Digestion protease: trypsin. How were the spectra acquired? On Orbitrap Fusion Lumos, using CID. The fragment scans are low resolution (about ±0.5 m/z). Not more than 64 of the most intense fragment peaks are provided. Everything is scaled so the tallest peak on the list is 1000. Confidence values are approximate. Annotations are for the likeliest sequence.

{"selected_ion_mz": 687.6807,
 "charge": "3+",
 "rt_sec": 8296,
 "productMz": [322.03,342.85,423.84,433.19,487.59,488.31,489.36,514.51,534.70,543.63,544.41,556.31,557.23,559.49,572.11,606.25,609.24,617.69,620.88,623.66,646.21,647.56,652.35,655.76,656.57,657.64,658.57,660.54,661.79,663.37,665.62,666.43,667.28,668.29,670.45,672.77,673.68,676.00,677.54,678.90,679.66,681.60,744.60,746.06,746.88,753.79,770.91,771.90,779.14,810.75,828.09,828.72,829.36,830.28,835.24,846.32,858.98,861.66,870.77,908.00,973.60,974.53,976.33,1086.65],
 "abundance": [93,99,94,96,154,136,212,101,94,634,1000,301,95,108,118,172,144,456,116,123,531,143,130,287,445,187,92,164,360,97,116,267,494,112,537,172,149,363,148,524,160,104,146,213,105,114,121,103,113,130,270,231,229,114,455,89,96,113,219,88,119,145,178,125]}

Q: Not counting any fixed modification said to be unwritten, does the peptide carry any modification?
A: Yes, it carries a TMT 6/10/11-plex tag on the N-terminus and oxidation on M16.

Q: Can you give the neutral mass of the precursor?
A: Subtract 1.00728 from the m/z and multiply the result by 3: 2060.020 Da.

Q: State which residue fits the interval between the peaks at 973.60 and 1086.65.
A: The observed gap, 113.05, agrees with the residue mass of leucine or isoleucine (L/I), 113.08.

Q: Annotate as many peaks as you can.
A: 543.63 b9^2+, 646.21 b11^2+, 617.69 b10^2+, 835.24 b14^2+, 556.31 y4, 828.09 y7, 744.60 y13^2+ or b13-18^2+, 488.31 y8^2+, 1086.65 b9, 973.60 b8, 557.23 y4 iso1, 322.03 y2

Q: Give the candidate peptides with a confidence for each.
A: (tmt)-TSGVGDVQLFGSQYAM(ox)R (99%)

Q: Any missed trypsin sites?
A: There are none.

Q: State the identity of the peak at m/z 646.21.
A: m/z 646.21 is identified as b11^2+, representing the first 11 residues (TSGVGDVQLFG), charge 2+.

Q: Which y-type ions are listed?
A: y2, y4, y7 and y8.

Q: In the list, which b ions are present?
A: b8, b9, b10, b11 and b14.